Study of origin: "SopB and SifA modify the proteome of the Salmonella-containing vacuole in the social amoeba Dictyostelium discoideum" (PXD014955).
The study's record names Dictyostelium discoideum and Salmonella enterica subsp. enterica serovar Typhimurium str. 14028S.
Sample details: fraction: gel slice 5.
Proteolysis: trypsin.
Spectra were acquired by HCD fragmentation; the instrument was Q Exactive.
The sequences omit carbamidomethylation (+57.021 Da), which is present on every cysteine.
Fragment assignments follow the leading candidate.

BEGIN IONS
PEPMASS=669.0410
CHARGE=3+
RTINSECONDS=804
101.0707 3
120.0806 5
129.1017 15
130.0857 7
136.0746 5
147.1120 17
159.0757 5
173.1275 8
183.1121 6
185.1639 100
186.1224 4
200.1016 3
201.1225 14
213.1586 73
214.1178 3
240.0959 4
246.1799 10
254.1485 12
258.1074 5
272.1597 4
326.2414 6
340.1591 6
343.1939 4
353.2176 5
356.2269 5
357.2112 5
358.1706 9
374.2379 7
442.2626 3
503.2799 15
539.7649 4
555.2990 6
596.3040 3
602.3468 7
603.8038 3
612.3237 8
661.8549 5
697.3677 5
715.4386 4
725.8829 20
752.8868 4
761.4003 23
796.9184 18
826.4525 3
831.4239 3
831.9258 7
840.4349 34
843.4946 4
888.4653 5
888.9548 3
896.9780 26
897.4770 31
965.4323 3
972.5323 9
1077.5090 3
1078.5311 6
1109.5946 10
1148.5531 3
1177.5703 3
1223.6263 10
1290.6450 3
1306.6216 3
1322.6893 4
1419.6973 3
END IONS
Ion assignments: y1 +K (147.1120), y2 +V (246.1799), y3 +Q (374.2379), y4 +E (503.2799), y5 +V (602.3468), y6 +L (715.4386), y7 +Q (843.4946), y8 +E (972.5323), y9 +H (1109.5946), y9 2+ (555.2990), y10 +N (1223.6263), y10 2+ (612.3237), y11 +V (1322.6893), y11 2+ (661.8549), y12 2+ +A (697.3677), y13 2+ +G (725.8829), y14 2+ +A (761.4003), y15 2+ +A (796.9184), y16 2+ +S (840.4349), y17 2+ +I (896.9780), b2 +LV (213.1586), b3 +I (326.2414), y1-H2O (129.1017), y1-NH3 (130.0857), y3-H2O (356.2269), y3-NH3 (357.2112), y10-NH3 2+ (603.8038), y14-NH3 2+ (752.8868), y16-H2O 2+ (831.4239), y16-NH3 2+ (831.9258), y17-NH3 2+ (888.4653), a2 (185.1639), SA internal (159.0757), IS-CO internal (173.1275), IS-H2O internal (183.1121), VN-CO internal (186.1224), AAG internal (200.1016), IS internal (201.1225), VN internal (214.1178), EQ-H2O internal (240.0959), ISA-H2O internal (254.1485), EQ internal (258.1074), ISA internal (272.1597), ISAA internal (343.1939), imm. Q (101.0707), y17 2+ iso1 (897.4770)
Peptide: LVISAAGAVNHEQLVEQVK - confident
Modifications: none
Molecular formula: C88H149N25O28
Theoretical neutral mass: 2004.1004 Da
Intensity explained: 89%
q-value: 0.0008
Protein: Mitochondrial-processing peptidase subunit beta (mppB, Q4W6B5)
Location: 217-235
Species: Dictyostelium discoideum
Neutral mass: 2004.101 Da